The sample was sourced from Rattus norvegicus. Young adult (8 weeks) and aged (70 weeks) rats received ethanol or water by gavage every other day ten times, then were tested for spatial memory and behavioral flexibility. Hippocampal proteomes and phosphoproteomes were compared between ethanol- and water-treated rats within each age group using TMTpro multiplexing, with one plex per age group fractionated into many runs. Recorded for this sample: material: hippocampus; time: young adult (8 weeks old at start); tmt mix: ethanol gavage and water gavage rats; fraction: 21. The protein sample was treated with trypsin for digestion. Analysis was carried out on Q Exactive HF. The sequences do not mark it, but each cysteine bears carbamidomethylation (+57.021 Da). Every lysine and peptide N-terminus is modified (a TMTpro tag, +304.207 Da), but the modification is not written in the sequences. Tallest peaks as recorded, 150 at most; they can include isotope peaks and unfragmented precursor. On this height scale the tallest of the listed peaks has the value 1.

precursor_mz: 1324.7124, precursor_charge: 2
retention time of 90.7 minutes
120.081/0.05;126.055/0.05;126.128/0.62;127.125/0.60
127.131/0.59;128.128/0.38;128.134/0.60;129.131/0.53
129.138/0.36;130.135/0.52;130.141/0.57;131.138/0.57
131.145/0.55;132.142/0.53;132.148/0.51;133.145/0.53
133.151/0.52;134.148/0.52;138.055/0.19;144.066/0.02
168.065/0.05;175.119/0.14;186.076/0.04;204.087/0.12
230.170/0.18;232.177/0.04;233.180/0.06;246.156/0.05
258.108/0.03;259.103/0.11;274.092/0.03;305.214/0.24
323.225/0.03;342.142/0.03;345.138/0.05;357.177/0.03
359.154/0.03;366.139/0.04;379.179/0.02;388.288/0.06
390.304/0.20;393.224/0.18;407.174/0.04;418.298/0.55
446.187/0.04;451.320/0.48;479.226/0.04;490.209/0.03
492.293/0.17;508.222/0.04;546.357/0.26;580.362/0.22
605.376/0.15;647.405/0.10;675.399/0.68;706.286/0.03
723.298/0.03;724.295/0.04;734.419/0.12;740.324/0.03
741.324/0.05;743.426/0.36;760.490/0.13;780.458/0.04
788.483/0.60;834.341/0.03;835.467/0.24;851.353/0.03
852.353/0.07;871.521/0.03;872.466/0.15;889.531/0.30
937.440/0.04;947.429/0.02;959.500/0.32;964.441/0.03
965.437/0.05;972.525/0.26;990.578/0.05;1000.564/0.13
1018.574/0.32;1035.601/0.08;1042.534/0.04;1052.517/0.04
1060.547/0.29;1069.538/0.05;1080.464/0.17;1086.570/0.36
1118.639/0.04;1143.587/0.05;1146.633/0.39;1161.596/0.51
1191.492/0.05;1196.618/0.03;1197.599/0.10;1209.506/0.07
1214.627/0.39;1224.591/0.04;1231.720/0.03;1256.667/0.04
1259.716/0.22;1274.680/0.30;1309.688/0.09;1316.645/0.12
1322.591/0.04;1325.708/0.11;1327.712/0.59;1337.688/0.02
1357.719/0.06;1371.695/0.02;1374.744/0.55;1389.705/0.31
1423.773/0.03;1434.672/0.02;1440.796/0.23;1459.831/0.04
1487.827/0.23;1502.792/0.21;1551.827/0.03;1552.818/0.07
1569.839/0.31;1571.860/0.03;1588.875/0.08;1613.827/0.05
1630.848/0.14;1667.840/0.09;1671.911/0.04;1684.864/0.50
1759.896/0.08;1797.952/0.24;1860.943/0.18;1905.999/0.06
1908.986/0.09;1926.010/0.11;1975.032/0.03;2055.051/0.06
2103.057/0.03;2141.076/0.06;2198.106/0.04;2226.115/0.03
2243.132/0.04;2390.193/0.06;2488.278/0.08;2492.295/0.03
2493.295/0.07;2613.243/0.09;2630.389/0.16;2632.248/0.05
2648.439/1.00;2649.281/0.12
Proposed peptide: IQEITEQLDITTSEYEK (secure)
Molecular formula: C104[13C]14H192N22[15N]4O41 | Calculated mass: 2647.4089 Da | Precursor mass error: +0.5 ppm | Intensity explained: 66% | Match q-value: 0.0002 | Order not fixed by the main ion series: none
Peak identities: tag reporter 126.128; tag reporter 127.125; tag reporter 127.131; tag reporter 128.128; tag reporter 128.134; tag reporter 129.131; tag reporter 129.138; tag reporter 130.135; tag reporter 130.141; tag reporter 131.138; tag reporter 131.145; tag reporter 132.142; tag reporter 132.148; tag reporter 133.145; tag reporter 133.151; tag reporter 134.148; internal-QE 258.108; intact tag 305.214; internal-QLD 357.177; internal-TEQ 359.154; a_1 390.304; b_1 418.298; y_1 451.320; b_2 546.357; y_2 580.362; a_3 647.405; b_3 675.399; y_3 743.426; a_4 760.490; b_4 788.483; b_5-H2O 871.521; y_4 872.466; b_5 889.531; y_5 959.500; a_6 990.578; b_6-H2O 1000.564; b_6 1018.574; y_6-H2O 1042.534; y_6 1060.547; a_7 1118.639; y_7-H2O 1143.587; b_7 1146.633; y_7 1161.596; a_8 1231.720; y_8-H2O 1256.667; b_8 1259.716; y_8 1274.680; b_9-NH3 1357.719; y_9-H2O 1371.695; b_9 1374.744; y_9 1389.705; a_10 1459.831; b_10 1487.827; y_10 1502.792; b_11-NH3 1571.860; b_11 1588.875; y_11-NH3 1613.827; y_11 1630.848; b_12-H2O 1671.911; y_12 1759.896; y_13 1860.943; b_14 1905.999; y_15 2103.057; b_16 2198.106